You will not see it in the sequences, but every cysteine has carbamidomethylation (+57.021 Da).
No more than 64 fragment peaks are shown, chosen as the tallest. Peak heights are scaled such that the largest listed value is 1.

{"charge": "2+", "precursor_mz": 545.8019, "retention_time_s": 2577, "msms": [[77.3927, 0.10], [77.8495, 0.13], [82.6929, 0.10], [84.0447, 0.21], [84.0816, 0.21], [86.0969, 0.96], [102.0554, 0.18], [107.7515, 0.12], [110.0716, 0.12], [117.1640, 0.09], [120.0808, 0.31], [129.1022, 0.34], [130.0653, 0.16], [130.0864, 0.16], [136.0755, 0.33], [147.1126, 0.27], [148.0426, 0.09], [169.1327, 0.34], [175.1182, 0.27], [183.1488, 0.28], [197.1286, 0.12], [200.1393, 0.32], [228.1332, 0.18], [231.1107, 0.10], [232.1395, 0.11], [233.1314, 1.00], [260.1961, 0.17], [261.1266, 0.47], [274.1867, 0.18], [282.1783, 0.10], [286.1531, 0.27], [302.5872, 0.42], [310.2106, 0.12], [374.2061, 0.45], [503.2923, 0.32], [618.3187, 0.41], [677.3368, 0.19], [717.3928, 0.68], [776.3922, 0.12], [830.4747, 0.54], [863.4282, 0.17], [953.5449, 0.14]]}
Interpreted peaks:
m/z 175.1182: y1 +R
m/z 232.1395: y2 +G
m/z 503.2923: y5 +TVA
m/z 618.3187: y6 +D
m/z 717.3928: y7 +V
m/z 830.4747: y8 +L
m/z 261.1266: b2 +M(ox)L
m/z 374.2061: b3 +L
m/z 286.1531: y3-17
m/z 197.1286: b2-64
m/z 310.2106: b3-64
m/z 233.1314: a2
m/z 228.1332: internal-VAG
m/z 86.0969: immonium L/I
Ranked matches:
1. M(ox)LLVDTVAGR | 0.99
Modified residues: oxidation on M1
Calculated monoisotopic mass: 1089.5852 Da
Cleavages seen: 6 of 9
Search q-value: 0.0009
Organism: Aspergillus brasiliensis

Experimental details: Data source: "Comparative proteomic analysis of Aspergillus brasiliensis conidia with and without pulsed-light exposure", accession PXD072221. Sample: Aspergillus brasiliensis CBS 101740. Experimental condition: strain: CBS 101740; material: conidia; treatment: untreated control; dose: 0 J/cm2. enzyme=trypsin. Tandem mass spectra were obtained on Q Exactive HF.